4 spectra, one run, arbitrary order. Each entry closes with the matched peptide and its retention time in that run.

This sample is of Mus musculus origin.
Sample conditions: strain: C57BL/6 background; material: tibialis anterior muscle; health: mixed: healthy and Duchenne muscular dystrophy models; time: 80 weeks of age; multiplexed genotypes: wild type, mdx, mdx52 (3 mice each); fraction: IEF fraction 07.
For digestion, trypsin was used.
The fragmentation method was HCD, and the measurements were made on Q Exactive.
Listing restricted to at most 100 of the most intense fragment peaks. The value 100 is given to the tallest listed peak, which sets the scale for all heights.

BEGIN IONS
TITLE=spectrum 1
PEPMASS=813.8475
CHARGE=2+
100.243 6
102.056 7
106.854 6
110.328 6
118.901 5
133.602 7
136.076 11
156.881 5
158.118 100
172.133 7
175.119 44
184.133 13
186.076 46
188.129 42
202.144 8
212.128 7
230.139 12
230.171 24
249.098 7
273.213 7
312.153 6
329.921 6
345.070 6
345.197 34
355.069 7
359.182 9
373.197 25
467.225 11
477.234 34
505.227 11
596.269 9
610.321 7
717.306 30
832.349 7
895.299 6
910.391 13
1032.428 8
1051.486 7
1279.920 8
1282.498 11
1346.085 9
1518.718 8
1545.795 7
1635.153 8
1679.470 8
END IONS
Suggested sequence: (tmt)-DC(cam)PDNAEEYER (99%)
Peak labels:
m/z 175.12: y1
m/z 477.23: a2
m/z 345.20: b1
m/z 717.31: b4
m/z 230.17: intact tag
m/z 910.39: y7
m/z 1282.50: y10
m/z 505.23: b2
m/z 467.23: y3
m/z 136.08: Y immonium
m/z 596.27: y4
m/z 102.06: E immonium
Elution time: 22.1 minutes

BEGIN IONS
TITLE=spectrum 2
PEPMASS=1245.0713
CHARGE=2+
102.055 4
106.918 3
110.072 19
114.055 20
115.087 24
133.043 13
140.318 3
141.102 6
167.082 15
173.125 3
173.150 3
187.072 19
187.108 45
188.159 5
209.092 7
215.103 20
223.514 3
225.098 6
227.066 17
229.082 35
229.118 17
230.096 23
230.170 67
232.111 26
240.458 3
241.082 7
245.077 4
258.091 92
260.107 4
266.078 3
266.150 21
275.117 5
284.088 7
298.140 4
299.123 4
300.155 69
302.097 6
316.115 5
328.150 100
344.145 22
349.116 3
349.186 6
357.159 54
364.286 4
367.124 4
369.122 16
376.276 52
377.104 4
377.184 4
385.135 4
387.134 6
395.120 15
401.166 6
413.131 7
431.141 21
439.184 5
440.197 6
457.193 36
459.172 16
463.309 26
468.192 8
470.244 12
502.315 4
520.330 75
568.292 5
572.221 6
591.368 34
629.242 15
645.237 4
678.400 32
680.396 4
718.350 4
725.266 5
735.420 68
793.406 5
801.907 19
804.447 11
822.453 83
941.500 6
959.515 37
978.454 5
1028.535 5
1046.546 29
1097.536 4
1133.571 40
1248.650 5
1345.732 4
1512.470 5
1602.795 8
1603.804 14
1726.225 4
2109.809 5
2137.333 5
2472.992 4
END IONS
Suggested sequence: (ac)-ADVEDGEEPC(cam)VLSSHSGSAGSK(tmt) (99%)
Peak labels:
m/z 328.15: b3
m/z 258.09: internal PC(cam)
m/z 822.45: y7
m/z 520.33: y3
m/z 300.16: a3
m/z 735.42: y6
m/z 230.17: intact tag
m/z 357.16: internal PC(cam)V
m/z 376.28: y1
m/z 187.11: internal DV-28
m/z 1133.57: y10
m/z 959.52: y8
m/z 457.19: b4
m/z 229.08: b2
m/z 591.37: y4
m/z 678.40: y5
m/z 1046.55: y9
m/z 463.31: y2
m/z 232.11: internal C(cam)V-28
m/z 230.10: internal PC(cam)-28
m/z 344.15: internal DVE
m/z 431.14: internal EDGE
m/z 114.06: b1
m/z 215.10: internal DV
m/z 801.91: y14(2+)
m/z 187.07: internal GE
m/z 110.07: H immonium
m/z 227.07: internal ED-18
m/z 229.12: internal VE
m/z 459.17: internal DVED
m/z 369.12: internal EPC(cam)-18
m/z 629.24: b6
m/z 133.04: C(cam) immonium
m/z 470.24: internal PC(cam)VL
m/z 804.45: y7-18
m/z 284.09: internal EDG-18
m/z 302.10: internal EDG
m/z 941.50: y8-18
m/z 401.17: internal VEDG
m/z 572.22: b5
m/z 387.13: internal EPC(cam)
m/z 225.10: internal SH
m/z 316.12: internal GEE
m/z 1028.54: y9-18
m/z 439.18: b4-18
m/z 245.08: internal ED
m/z 1345.73: y12
m/z 102.06: E immonium
m/z 260.11: internal C(cam)V
m/z 502.32: y3-18
Elution time: 37.8 minutes

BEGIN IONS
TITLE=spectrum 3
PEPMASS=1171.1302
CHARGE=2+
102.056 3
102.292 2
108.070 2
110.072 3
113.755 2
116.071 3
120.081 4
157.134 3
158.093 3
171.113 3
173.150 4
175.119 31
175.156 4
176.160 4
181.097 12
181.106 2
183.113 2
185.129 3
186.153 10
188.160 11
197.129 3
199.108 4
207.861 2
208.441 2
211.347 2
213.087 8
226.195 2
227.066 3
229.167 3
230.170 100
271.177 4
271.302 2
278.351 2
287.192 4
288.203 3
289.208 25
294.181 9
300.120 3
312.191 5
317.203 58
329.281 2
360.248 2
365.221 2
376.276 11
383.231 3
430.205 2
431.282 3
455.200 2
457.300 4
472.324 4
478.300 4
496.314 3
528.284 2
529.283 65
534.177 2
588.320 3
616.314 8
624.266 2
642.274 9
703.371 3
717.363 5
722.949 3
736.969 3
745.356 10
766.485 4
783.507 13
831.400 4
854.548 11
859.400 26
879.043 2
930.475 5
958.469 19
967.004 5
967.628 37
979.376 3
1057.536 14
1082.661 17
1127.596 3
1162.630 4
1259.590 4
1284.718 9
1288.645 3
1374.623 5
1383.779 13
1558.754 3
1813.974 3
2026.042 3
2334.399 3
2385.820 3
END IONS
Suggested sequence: (tmt)-SPDSENVVSDDLAPTLLALR (99%)
Peak labels:
m/z 230.17: intact tag
m/z 529.28: b3
m/z 317.20: b1
m/z 967.63: y9
m/z 175.12: y1
m/z 859.40: b6
m/z 289.21: a1
m/z 958.47: b7
m/z 1082.66: y10
m/z 1057.54: b8
m/z 783.51: y7
m/z 1383.78: y13
m/z 181.10: internal PT-18
m/z 854.55: y8
m/z 745.36: b5
m/z 294.18: internal PTL-18
m/z 1284.72: y12
m/z 642.27: internal PDSENV
m/z 213.09: internal PD
m/z 616.31: b4
m/z 717.36: a5
m/z 930.48: a7
m/z 1374.62: b11
m/z 312.19: internal PTL
m/z 831.40: a6
m/z 766.49: y7-17
m/z 472.32: y4
m/z 271.18: y2-17
m/z 1259.59: b10
m/z 199.11: internal PT
m/z 300.12: internal PDS
m/z 185.13: internal LA
m/z 158.09: y1-17
m/z 171.11: internal PT-28
m/z 1558.75: b13
m/z 102.06: E immonium
m/z 157.13: internal LA-28
m/z 288.20: y2
m/z 496.31: internal PTLLA
m/z 588.32: a4
m/z 383.23: internal LAPT
Elution time: 58.3 minutes

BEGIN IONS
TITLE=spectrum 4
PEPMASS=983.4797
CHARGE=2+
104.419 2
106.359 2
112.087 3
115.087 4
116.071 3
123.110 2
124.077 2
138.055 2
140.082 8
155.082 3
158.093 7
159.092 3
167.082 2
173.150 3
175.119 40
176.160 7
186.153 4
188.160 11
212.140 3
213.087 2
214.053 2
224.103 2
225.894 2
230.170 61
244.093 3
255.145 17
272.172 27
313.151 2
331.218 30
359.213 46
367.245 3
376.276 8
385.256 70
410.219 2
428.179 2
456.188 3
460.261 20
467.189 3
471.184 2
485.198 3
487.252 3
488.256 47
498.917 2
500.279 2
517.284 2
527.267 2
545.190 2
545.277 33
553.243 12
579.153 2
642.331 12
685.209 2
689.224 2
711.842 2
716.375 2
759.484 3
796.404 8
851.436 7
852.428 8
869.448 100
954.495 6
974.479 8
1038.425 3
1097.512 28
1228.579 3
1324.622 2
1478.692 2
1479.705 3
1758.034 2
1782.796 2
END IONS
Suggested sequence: (tmt)-EEGPPGWDGPSQDLPR (99%)
Peak labels:
m/z 869.45: y8
m/z 385.26: y3
m/z 230.17: intact tag
m/z 488.26: b2
m/z 359.21: b1
m/z 175.12: y1
m/z 545.28: b3
m/z 331.22: a1
m/z 1097.51: b8
m/z 272.17: y2
m/z 460.26: a2
m/z 255.15: y2-17
m/z 553.24: internal PPGWD
m/z 642.33: b4
m/z 796.40: b6
m/z 974.48: parent-18(2+)
m/z 852.43: y8-17
m/z 851.44: y8-18
m/z 158.09: y1-17
m/z 155.08: internal GP
m/z 159.09: W immonium
m/z 244.09: internal QD
m/z 456.19: internal PGWD
m/z 1479.71: y14 iso1
m/z 367.25: y3-18
m/z 112.09: R-17 immonium
m/z 527.27: b3-18
m/z 428.18: internal PSQD
m/z 1478.69: y14
m/z 1324.62: y12
m/z 500.28: y4
m/z 313.15: internal PSQ
m/z 517.28: a3
Elution time: 42.2 minutes